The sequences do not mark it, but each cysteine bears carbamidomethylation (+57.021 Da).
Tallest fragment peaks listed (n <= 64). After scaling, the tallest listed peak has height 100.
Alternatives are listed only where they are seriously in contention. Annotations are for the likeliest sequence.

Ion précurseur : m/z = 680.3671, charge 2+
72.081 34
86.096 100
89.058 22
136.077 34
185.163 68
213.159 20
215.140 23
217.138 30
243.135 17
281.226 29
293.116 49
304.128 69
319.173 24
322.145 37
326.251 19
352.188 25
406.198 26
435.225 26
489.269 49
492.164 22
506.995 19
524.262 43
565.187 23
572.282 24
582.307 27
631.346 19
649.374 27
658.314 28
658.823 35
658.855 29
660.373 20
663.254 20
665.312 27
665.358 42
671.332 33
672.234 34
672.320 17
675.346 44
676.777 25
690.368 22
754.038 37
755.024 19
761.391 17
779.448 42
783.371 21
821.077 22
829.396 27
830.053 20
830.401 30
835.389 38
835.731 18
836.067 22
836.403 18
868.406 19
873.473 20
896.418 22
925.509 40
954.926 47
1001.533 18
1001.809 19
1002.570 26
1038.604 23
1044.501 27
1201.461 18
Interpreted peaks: 665.358 = y(7), 925.509 = y(9) +FL, 1038.604 = y(10) +L, 322.145 = b(3) +YSA, 435.225 = b(4) +L, 304.128 = b(3)-H2O, 72.081 = V immonium, 86.096 = L/I immonium, 136.077 = Y immonium
First choice: YSALFLGVAYGAK
Match probability: 90%
Close rivals: none
Theoretical neutral mass: 1358.7234 Da | Explained intensity: 21% | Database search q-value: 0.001 | Protein match: Solute carrier family 49 member 3 (SLC49A3, F7AES0) | Position in protein: 538-550 | Organism: Equus caballus

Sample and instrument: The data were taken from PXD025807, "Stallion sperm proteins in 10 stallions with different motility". The biological source of the sample is Equus caballus. Recorded for this sample: material: spermatozoa; method: reversed-phase UHPLC, positive ESI, Q-TOF, auto MS/MS, label-free. The protease used was trypsin. Precursor fragmentation: CID.